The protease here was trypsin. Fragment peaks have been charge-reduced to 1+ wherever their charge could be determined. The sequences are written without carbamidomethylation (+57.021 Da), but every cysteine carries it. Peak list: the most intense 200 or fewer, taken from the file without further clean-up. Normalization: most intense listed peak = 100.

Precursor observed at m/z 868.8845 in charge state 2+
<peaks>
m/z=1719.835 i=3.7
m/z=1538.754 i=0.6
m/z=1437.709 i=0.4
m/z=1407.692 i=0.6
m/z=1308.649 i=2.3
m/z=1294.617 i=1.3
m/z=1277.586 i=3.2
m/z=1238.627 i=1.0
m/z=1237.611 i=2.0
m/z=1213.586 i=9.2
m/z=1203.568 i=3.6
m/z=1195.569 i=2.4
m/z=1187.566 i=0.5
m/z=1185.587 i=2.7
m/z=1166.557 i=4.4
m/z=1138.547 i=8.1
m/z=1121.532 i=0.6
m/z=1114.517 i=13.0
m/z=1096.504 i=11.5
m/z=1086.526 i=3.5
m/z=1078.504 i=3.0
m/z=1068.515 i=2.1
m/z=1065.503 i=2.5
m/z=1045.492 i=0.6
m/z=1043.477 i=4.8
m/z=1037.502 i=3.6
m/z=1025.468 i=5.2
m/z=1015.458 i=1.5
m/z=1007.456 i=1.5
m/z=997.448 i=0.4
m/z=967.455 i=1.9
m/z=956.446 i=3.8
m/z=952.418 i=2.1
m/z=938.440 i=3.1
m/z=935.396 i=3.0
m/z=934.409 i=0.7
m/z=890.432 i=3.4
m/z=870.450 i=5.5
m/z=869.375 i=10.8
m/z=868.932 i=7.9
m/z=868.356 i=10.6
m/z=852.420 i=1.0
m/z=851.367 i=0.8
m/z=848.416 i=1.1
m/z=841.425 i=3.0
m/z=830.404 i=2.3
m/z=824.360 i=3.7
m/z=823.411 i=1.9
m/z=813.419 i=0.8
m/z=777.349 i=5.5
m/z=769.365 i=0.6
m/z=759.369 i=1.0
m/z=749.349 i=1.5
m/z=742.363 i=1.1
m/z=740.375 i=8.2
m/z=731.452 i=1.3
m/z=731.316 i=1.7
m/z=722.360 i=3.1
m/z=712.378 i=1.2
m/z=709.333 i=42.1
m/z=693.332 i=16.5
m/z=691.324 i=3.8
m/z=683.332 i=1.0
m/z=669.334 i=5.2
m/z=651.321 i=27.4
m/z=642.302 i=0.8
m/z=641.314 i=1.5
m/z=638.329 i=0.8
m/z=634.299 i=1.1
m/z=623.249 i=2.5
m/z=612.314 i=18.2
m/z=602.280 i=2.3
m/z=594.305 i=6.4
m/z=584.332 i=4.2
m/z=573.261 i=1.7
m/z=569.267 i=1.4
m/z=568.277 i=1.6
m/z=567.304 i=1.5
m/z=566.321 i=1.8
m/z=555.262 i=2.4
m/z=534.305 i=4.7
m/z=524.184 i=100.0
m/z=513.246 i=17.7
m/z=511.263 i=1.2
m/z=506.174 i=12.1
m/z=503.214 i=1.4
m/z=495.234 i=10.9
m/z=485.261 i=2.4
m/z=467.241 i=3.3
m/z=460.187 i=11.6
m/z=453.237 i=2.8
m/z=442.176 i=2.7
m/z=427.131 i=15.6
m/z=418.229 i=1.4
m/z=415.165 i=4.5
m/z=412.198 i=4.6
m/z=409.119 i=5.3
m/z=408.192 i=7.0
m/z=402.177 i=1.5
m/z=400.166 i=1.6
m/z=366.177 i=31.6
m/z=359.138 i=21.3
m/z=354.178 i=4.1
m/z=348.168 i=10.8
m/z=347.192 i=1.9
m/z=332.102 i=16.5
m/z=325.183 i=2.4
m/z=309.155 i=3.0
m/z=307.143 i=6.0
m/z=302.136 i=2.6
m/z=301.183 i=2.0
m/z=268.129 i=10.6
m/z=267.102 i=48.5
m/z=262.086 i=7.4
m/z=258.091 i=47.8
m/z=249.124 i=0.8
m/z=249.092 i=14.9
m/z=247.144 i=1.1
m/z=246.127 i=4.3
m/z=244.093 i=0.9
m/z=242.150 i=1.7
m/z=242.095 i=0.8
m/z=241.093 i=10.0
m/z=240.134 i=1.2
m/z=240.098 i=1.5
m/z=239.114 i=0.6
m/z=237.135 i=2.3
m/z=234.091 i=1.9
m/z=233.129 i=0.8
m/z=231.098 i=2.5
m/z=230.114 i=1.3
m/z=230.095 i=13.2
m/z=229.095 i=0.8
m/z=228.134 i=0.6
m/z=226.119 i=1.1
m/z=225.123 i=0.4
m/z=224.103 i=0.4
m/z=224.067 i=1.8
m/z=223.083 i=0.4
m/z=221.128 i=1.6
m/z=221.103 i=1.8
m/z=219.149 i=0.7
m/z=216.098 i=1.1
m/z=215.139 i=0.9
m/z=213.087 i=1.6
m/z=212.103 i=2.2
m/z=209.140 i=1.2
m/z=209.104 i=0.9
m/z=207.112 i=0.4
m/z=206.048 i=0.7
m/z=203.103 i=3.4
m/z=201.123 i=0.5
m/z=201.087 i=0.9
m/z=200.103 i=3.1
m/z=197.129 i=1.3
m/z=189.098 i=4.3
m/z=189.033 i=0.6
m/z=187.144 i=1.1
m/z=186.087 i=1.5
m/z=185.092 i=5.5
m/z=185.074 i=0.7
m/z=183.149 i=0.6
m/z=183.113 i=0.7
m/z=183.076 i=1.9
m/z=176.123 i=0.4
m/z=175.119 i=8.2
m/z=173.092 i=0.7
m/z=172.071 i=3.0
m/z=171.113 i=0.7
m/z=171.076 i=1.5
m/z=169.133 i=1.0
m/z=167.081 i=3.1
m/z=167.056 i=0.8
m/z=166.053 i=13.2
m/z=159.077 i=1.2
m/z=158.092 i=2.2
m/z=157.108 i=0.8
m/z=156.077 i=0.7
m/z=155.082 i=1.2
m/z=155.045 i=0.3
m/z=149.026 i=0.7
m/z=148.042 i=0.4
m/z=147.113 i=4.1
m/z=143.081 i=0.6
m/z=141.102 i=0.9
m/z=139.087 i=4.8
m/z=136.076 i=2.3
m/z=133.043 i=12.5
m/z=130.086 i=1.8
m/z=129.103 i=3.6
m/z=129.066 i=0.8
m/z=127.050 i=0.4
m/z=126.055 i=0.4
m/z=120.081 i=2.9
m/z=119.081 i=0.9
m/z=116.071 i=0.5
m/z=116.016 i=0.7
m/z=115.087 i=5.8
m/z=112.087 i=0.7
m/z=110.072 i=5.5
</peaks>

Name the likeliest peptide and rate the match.
#1 EHVFVGATDSAVPCTM[Oxidation] (99%)

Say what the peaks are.
m/z 166.053: y1
m/z 267.102: y2
m/z 427.131: y3
m/z 524.184: y4
m/z 623.249: y5
m/z 366.177: b3
m/z 513.246: b4
m/z 612.314: b5
m/z 669.334: b6
m/z 740.375: b7
m/z 841.425: b8
m/z 956.446: b9
m/z 1043.477: b10
m/z 1114.517: b11
m/z 1213.586: b12
m/z 148.042: y1-H2O
m/z 203.103: y2-CH4SO
m/z 249.092: y2-H2O
m/z 409.119: y3-H2O
m/z 460.187: y4-CH4SO
m/z 506.174: y4-H2O
m/z 348.168: b3-H2O
m/z 495.234: b4-H2O
m/z 594.305: b5-H2O
m/z 651.321: b6-H2O
m/z 722.360: b7-H2O
m/z 823.411: b8-H2O
m/z 938.440: b9-H2O
m/z 1025.468: b10-H2O
m/z 1096.504: b11-H2O
m/z 1195.569: b12-H2O
m/z 777.349: b15-H2O++
m/z 239.114: a2
m/z 712.378: a7
m/z 1086.526: a11
m/z 1185.587: a12
m/z 129.066: internal GA
m/z 155.082: internal AT-H2O
m/z 159.077: internal SA
m/z 169.133: internal VP-CO
m/z 171.113: internal AV
m/z 173.092: internal AT
m/z 197.129: internal VP
m/z 209.140: internal HV-CO
m/z 212.103: internal GAT-H2O
m/z 219.149: internal VF-CO
m/z 228.134: internal VGA
m/z 230.095: internal PC-CO
m/z 230.114: internal GAT
m/z 234.091: internal CT-CO
m/z 237.135: internal HV
m/z 247.144: internal VF
m/z 258.091: internal PC
m/z 262.086: internal CT
m/z 359.138: internal PCT
m/z 110.072: H immonium
m/z 120.081: F immonium
m/z 133.043: C(cam) immonium
m/z 167.056: y1 13C
m/z 231.098: internal PC-CO 13C

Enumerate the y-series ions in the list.
y1, y2, y3, y4 and y5.

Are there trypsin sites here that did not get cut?
The peptide contains none.

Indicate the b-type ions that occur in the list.
b3, b4, b5, b6, b7, b8, b9, b10, b11 and b12.

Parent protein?
Glutaminyl-peptide cyclotransferase (LOC118264153, A0A9R0CXC6, Spodoptera frugiperda), residues 136 to 151.